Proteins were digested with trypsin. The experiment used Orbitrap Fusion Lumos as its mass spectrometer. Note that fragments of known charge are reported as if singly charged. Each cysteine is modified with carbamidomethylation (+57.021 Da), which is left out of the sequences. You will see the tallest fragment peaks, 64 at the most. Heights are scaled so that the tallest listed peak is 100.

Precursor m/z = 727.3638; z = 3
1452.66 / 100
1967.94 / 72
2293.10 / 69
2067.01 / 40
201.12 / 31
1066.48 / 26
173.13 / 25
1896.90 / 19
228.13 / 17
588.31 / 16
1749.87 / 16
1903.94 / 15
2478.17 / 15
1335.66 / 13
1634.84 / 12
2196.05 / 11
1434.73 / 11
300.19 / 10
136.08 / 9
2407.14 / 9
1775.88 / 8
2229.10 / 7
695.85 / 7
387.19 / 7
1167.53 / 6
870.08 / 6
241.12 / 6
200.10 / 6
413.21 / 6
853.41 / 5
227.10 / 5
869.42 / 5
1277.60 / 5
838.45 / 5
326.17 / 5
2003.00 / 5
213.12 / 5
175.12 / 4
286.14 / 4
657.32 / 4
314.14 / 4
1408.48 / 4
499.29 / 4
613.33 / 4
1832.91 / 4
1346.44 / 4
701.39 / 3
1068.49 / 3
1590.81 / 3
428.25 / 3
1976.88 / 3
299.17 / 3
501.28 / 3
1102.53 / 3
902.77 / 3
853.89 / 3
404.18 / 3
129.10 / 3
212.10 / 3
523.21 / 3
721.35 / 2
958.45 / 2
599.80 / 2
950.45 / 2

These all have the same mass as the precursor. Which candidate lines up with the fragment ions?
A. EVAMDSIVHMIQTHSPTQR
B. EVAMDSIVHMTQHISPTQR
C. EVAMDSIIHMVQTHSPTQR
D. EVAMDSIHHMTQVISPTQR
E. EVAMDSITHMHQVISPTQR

Candidate B, EVAMDSIVHMTQHISPTQR.

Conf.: 90%
Peak assignments: {"175.12": "y1+", "501.28": "y4+", "588.31": "y5+", "701.39": "y6+", "838.45": "y7+", "599.80": "y10++", "1335.66": "y11+", "1434.73": "y12+", "1634.84": "y14+", "1749.87": "y15+", "201.12": "a2+", "721.35": "p-H2O+++"}